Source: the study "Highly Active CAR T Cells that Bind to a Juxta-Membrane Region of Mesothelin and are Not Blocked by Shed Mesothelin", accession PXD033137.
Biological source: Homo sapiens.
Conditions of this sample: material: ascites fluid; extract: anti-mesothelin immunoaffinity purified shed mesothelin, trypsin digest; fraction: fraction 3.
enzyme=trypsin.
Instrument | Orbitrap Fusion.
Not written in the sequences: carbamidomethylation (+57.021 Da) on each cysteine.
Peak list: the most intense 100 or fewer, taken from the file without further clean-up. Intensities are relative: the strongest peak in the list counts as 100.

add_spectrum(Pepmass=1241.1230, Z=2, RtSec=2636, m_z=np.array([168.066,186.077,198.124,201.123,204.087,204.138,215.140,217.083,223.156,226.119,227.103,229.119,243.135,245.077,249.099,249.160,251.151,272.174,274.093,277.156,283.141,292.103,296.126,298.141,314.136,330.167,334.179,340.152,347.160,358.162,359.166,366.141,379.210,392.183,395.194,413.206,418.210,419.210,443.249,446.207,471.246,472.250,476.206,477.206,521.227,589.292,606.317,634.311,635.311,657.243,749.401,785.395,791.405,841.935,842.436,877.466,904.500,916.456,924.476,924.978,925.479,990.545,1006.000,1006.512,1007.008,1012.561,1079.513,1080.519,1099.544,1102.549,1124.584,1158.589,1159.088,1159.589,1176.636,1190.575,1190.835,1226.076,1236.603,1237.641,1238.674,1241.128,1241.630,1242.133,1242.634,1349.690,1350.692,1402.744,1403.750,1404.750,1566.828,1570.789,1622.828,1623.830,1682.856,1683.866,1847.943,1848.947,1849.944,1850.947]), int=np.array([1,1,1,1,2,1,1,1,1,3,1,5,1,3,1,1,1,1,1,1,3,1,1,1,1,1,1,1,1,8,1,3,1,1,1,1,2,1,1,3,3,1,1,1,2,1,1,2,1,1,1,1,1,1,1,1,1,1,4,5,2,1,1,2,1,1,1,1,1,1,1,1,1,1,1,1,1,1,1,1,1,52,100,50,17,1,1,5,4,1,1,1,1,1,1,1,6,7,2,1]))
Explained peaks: a2 (201.123); b2 (229.119); internal PQG (283.141); internal PES-H2O (296.126); internal PES (314.136); a3 (330.167); internal LGY (334.179); b3-H2O (340.152); b3 (358.162); b3 isotope (359.166); internal IQH (379.210); internal PESV (413.206); a4 (443.249); internal YPQG (446.207); b4 (471.246); b4 isotope (472.250); internal DELY (521.227); a5 (606.317); b5 (634.311); b5 isotope (635.311); y6 (749.401); y7 (877.466); b8 (916.456); y16++ (924.476); y16++ isotope (924.978); y16++ 2nd isotope (925.479); y8 (990.545); y17++ (1006.000); b9 (1079.513); b9 isotope (1080.519); b20++ (1158.589); b20++ isotope (1159.088); b20++ 2nd isotope (1159.589); y10 (1176.636); precursor++ (1241.128); precursor++ isotope (1241.630); precursor++ 2nd isotope (1242.133); precursor++ 3rd isotope (1242.634); y12 (1402.744); y12 isotope (1403.750); y12 2nd isotope (1404.750); y14 (1622.828); y14 isotope (1623.830); y16 (1847.943); y16 isotope (1848.947); y16 2nd isotope (1849.944); y16 3rd isotope (1850.947)
Proposed peptide: LDELYPQGYPESVIQHLGYLF, very high, 99%
Modifications: none
Formula: C118H169N25O34
Calculated monoisotopic mass: 2480.2264 Da
Error: +2.0 ppm
Matched intensity: 86%
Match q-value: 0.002
Protein: Mesothelin (MSLN, Q13421)
Taxon: Homo sapiens